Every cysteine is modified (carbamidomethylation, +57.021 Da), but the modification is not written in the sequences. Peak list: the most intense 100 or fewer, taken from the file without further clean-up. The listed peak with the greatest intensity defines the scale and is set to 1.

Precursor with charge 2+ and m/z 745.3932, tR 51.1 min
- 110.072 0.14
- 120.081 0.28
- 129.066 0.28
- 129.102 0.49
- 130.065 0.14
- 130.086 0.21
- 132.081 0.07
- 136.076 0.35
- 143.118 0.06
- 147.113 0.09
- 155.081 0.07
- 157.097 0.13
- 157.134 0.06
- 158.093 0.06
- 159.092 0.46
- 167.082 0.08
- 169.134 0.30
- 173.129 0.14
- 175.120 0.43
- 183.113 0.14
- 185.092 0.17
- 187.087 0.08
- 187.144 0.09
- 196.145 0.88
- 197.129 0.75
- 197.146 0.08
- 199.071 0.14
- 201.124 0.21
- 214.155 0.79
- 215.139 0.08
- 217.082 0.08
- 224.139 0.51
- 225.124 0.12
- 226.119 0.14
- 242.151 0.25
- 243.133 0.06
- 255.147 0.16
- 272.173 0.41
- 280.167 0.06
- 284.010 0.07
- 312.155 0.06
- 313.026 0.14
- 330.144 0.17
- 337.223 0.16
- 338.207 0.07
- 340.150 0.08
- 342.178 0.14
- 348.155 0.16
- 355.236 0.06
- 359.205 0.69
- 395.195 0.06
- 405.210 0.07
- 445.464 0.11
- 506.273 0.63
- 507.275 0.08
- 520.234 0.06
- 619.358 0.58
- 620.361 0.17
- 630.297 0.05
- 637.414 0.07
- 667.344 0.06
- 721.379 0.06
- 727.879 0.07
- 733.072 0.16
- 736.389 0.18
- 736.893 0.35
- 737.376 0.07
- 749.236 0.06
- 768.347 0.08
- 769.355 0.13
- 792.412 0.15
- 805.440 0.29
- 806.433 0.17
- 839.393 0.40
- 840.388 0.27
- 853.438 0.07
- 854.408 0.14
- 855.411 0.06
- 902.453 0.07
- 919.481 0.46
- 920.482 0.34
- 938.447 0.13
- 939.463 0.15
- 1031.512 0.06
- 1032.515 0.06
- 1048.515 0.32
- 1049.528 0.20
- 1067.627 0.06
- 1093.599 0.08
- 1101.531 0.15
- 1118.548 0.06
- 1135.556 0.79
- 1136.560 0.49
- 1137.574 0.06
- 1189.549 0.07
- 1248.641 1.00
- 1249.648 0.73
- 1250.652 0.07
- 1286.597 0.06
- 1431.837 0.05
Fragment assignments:
mz,ion
175.12,y1
272.17,y2
359.21,y3
506.27,y4
619.36,y5
805.44,y6
919.48,y7
1048.52,y8
1135.56,y9
1248.64,y10
242.15,b2
355.24,b3
158.09,y1-NH3
255.15,y2-NH3
342.18,y3-NH3
902.45,y7-NH3
224.14,b2-H2O
225.12,b2-NH3
337.22,b3-H2O
338.21,b3-NH3
667.34,b6-H2O
854.41,b7-NH3
214.16,a2
736.39,precursor-H2O^2
157.10,int SP-CO
167.08,int SP-H2O
173.13,int LS-CO
183.11,int LS-H2O
185.09,int SP
199.07,int SE-H2O
201.12,int LS
217.08,int SE
120.08,imm F
159.09,imm W
507.28,y4 13C
620.36,y5 13C
855.41,b7-NH3 13C
920.48,y7 13C
1049.53,y8 13C
1136.56,y9 13C
1249.65,y10 13C
1250.65,y10 13C2
Suggested sequence: QILSENWLFSPR
Reliability: 99%
Precursor mass error: -0.4 ppm
Bonds covered: 10 of 11
Order taken from the database: Q1-I2

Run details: Sample species: Homo sapiens. The technique used to fragment the peptides was HCD.